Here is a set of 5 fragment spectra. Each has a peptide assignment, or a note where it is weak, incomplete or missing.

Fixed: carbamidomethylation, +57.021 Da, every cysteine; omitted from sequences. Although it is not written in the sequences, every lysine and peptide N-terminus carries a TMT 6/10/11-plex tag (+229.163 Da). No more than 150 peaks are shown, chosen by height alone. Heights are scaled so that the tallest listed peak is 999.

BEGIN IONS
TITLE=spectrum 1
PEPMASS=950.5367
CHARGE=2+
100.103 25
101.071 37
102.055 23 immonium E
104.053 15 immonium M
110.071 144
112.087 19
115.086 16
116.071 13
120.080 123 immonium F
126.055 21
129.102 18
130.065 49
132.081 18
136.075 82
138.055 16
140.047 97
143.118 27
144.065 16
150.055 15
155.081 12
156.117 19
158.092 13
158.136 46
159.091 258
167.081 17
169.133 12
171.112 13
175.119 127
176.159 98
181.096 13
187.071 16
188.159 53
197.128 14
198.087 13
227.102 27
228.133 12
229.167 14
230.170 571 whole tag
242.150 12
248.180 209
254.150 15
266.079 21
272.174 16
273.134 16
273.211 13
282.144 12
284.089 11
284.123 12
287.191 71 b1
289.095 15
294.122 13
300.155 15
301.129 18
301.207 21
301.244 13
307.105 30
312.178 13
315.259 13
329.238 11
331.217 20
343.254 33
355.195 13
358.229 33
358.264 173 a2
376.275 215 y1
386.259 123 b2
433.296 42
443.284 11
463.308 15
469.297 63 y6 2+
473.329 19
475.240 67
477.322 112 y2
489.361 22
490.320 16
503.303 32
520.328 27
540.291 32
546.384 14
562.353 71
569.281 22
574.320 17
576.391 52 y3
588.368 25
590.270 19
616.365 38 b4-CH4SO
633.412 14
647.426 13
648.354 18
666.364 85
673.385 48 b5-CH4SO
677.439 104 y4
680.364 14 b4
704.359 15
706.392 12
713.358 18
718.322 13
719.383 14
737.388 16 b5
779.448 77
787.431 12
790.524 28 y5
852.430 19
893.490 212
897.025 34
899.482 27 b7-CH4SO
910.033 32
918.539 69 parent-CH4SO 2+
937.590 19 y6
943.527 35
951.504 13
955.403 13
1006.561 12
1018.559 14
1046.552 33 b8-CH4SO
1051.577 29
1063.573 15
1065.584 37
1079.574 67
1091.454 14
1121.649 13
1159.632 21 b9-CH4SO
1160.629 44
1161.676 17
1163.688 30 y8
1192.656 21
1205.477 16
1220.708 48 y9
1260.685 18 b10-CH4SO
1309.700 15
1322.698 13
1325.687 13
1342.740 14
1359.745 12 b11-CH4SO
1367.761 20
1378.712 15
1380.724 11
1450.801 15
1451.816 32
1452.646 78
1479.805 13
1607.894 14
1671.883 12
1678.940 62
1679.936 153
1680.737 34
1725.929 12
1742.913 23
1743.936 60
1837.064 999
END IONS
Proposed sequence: GVM(+15.99)FGPEFITVTK, confident, 99%
Calculated mass: 1899.0582 Da; Source protein: NFU1 iron-sulfur cluster scaffold homolog, mitochondrial (NEMVEDRAFT_v1g99805, A7S0B1); Residues: 53-65

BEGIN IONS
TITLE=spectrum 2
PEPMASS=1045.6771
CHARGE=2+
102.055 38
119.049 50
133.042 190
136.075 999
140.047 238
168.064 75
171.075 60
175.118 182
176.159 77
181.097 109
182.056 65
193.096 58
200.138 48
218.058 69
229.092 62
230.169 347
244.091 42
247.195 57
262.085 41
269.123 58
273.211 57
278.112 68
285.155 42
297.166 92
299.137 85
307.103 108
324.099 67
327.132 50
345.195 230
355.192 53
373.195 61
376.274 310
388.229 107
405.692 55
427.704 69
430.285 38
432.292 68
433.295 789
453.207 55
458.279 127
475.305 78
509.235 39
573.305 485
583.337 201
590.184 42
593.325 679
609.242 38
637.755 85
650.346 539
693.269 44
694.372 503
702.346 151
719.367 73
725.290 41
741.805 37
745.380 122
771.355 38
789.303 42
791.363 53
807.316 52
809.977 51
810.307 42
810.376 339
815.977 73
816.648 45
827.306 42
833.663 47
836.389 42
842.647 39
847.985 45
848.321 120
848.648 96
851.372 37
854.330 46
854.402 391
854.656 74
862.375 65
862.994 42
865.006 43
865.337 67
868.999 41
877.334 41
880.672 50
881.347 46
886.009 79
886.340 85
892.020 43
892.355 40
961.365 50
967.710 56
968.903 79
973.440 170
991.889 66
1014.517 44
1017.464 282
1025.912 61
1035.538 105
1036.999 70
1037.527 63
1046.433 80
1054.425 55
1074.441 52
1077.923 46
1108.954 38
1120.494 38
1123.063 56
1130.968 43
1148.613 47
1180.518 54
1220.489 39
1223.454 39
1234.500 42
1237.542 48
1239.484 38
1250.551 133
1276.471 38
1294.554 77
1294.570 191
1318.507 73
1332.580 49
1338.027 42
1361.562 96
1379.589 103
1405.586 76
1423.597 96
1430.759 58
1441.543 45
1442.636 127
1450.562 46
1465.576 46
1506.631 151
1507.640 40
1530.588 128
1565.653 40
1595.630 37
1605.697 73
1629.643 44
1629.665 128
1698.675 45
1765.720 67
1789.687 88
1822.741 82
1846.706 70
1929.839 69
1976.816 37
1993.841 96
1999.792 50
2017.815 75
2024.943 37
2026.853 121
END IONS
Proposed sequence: not identified

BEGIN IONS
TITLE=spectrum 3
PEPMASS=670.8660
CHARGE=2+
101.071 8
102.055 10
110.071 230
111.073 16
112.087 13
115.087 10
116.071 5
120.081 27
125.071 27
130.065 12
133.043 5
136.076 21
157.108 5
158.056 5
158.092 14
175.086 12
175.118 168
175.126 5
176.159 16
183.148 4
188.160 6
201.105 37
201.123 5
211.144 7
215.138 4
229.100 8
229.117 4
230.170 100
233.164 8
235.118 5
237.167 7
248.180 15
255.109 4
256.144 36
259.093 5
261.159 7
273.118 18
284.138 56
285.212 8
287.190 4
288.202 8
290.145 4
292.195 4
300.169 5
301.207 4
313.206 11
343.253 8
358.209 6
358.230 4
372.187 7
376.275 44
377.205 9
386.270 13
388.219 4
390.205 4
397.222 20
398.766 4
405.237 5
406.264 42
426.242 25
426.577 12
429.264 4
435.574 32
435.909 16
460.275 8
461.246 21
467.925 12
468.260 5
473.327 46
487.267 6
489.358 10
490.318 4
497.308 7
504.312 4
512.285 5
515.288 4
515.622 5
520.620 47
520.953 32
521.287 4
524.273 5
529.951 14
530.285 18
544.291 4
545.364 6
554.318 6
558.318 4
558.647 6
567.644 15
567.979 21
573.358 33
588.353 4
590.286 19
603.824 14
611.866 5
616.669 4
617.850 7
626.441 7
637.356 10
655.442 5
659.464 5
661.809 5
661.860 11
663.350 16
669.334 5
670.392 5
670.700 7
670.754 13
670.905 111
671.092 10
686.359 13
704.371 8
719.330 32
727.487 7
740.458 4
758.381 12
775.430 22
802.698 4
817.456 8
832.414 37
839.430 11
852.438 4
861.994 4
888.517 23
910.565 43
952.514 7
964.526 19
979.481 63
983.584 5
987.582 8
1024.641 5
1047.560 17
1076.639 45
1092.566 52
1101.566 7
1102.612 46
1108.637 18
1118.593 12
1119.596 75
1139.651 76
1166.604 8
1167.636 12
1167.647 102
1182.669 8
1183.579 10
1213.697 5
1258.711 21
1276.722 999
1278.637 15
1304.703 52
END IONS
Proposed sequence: unidentified

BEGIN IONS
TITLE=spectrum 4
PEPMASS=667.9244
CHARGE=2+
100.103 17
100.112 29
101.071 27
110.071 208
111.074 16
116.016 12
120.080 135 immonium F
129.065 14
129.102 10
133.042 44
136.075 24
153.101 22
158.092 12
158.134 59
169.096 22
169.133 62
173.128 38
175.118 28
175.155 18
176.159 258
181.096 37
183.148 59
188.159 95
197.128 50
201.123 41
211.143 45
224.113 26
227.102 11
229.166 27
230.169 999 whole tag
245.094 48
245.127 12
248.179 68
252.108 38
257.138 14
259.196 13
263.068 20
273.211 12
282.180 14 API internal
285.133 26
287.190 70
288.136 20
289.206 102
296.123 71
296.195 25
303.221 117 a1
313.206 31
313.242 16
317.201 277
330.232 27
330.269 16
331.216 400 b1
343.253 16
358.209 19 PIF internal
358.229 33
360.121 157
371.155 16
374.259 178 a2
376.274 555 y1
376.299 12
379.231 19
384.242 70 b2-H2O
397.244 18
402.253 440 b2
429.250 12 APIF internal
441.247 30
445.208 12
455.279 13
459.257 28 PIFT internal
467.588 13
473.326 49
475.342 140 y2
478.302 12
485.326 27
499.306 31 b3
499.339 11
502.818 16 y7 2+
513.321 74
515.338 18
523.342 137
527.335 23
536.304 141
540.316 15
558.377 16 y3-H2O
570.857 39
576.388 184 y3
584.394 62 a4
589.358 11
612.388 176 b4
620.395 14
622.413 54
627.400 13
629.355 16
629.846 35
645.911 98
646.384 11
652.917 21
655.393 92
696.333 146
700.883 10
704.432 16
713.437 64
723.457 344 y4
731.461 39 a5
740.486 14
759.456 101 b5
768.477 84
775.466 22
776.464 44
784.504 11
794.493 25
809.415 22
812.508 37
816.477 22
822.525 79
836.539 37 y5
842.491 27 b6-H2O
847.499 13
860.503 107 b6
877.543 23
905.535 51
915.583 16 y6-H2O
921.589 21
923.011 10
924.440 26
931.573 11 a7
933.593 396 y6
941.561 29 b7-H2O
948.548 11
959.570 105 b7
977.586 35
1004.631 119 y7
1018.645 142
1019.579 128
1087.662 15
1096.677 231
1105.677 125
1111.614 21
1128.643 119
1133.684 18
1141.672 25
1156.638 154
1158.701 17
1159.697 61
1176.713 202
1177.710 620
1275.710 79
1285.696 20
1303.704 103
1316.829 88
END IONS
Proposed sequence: TAPIFTVK, confident, 98%
Calculated mass: 1333.8375 Da; Source protein: Mab-21-like HhH/H2TH-like domain-containing protein (NEMVEDRAFT_v1g199927, A7RP02); Residues: 110-117

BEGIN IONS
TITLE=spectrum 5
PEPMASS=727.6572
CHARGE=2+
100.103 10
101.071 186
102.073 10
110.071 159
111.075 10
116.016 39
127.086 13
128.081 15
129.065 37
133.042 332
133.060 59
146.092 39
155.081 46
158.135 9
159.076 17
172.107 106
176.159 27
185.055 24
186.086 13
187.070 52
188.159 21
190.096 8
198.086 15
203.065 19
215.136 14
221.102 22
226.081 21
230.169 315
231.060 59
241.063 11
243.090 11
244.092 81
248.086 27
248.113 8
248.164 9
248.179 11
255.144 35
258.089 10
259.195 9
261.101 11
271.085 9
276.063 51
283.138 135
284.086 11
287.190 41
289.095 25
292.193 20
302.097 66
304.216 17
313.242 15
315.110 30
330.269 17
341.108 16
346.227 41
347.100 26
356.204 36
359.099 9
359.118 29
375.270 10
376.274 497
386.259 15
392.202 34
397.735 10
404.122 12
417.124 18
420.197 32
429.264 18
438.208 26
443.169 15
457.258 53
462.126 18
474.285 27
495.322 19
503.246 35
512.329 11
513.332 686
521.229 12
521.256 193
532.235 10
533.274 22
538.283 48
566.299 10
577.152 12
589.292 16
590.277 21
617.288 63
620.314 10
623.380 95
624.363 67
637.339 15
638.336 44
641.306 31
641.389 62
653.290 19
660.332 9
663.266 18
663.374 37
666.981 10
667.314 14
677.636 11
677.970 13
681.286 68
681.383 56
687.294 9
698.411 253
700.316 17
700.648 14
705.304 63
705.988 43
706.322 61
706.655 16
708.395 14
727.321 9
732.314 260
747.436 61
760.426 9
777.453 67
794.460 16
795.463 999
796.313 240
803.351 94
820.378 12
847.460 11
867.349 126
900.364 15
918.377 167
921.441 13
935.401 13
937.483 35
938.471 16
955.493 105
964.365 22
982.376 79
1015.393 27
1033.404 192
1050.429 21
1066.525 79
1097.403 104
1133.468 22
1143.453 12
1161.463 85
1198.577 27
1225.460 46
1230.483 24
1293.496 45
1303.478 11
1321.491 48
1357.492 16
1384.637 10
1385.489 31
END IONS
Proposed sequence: unidentified

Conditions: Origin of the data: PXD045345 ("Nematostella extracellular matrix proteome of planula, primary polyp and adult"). Species of origin: Nematostella vectensis. The peptides come from proteins digested with trypsin. MS used: Q Exactive.